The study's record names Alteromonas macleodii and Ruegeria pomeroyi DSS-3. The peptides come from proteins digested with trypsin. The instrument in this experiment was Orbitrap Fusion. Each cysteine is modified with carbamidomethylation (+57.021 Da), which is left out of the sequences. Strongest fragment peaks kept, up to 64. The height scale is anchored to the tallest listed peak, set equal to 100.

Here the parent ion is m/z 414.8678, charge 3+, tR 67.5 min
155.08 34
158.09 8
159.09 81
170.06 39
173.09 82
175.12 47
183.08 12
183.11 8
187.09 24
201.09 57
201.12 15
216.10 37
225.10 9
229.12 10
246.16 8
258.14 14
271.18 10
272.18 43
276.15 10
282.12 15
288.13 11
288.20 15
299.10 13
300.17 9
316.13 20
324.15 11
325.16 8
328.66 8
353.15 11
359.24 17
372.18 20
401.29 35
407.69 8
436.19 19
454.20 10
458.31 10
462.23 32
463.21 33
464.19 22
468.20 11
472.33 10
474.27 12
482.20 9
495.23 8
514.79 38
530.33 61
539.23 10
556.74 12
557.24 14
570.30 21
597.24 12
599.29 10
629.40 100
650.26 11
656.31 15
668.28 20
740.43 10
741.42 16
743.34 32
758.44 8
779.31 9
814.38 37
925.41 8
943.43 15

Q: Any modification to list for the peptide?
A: No modification to report.

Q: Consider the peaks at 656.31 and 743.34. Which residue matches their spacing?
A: Difference 87.03, in line with serine (S) (residue mass 87.03).

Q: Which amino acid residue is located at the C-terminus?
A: It is lysine (K).

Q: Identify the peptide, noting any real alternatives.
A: LWEASGHWEK (98%)

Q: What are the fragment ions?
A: 159.09 immonium W | 272.18 a2 | 814.38 y7 | 463.21 y8-H2O++ | 462.23 y3 | 743.34 y6 | 372.18 y6++ | 656.31 y5 | 943.43 y8 | 282.12 int(SGH) | 258.14 y2-H2O | 557.24 y9-NH3++ M+1 | 556.74 y9-NH3++ | 353.15 int(ASGH) | 468.20 int(SGHW) | 599.29 y4 | 276.15 y2 | 300.17 b2 | 407.69 y7++ | 925.41 y8-H2O | 328.66 y5++

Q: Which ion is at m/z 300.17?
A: The peak at m/z 300.17 comes from b2, that is, the first 2 residues (LW), charge 1+.

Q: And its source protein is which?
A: Threonine--tRNA ligase (thrS, Q5LTX8, Ruegeria pomeroyi), residues 307 to 316.

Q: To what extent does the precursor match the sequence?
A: The calculated m/z equals 414.8683; accordingly, the error equals -1.1 ppm.

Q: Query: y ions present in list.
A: y2, y3, y4, y5, y6, y7 and y8.